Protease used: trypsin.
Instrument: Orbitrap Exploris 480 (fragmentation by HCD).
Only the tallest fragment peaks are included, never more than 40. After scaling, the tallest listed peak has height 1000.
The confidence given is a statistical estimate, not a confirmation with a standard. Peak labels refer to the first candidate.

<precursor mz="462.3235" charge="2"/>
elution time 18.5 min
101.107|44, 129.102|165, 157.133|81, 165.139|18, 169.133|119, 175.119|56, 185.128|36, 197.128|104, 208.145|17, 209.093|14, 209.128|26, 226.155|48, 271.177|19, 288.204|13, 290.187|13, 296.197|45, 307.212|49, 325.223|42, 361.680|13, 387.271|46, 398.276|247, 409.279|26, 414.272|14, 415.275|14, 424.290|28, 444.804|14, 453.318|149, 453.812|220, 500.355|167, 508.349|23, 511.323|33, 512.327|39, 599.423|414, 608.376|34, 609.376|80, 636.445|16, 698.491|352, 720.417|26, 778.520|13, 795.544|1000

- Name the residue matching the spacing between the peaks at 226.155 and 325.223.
  The distance between the peaks is 99.068, which fits the residue mass of valine (V), 99.068.

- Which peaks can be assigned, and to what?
  m/z 101.107: a1
m/z 169.133: PV-28 internal
m/z 175.119: y1
m/z 197.128: PV internal
m/z 208.145: b2-18
m/z 209.128: b2-17
m/z 226.155: b2
m/z 271.177: y2-17
m/z 288.204: y2
m/z 296.197: PVV internal
m/z 307.212: b3-18
m/z 325.223: b3
m/z 387.271: y3
m/z 398.276: y7^2
m/z 409.279: PVVL internal
m/z 424.290: b4
m/z 453.318: p-18^2
m/z 453.812: p-17^2
m/z 500.355: y4
m/z 508.349: PVVLV internal
m/z 599.423: y5
m/z 636.445: b6
m/z 698.491: y6
m/z 778.520: y7-17
m/z 795.544: y7

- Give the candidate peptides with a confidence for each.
  - KPVVLVIR (99%)